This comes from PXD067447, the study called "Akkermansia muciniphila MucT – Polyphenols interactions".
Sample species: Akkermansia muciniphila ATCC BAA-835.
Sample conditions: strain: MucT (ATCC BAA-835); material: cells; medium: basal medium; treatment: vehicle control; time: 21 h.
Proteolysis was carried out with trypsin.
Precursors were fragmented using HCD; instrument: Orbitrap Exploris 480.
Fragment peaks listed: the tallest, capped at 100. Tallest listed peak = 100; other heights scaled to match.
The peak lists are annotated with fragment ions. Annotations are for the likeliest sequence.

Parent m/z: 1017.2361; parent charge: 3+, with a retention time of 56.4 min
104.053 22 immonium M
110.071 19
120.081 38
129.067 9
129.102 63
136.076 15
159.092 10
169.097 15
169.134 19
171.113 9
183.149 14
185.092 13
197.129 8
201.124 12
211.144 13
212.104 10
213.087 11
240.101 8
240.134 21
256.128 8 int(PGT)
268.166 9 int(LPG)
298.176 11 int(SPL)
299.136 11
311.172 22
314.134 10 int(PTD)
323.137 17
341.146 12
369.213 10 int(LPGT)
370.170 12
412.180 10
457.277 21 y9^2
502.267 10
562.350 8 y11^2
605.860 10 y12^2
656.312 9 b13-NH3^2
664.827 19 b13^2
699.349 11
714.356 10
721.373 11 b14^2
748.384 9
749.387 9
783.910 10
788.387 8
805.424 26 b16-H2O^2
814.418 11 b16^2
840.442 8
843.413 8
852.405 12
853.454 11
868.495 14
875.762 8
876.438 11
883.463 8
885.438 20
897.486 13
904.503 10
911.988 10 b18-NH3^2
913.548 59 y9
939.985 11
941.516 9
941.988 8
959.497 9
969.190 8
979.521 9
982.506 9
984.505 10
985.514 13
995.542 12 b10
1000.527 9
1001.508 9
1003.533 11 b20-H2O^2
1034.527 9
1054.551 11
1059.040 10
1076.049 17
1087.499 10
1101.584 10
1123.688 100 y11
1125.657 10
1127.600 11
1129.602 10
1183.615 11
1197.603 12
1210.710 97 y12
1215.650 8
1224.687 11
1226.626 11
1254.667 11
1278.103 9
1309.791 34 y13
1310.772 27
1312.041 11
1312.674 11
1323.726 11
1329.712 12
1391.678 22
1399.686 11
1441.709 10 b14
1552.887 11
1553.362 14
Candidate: LKPTDVGGNIMSDLVSLVSPLPGTSLILGR
Est. probability: 90%
PTMs: none; Calculated monoisotopic mass: 3048.6893 Da; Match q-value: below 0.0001; Source protein: DUF3313 domain-containing protein (Amuc_1105, B2UR46); Stretches of unproven order: L1-I10, M11-D13, V15-S16, P20-L21, P22-R30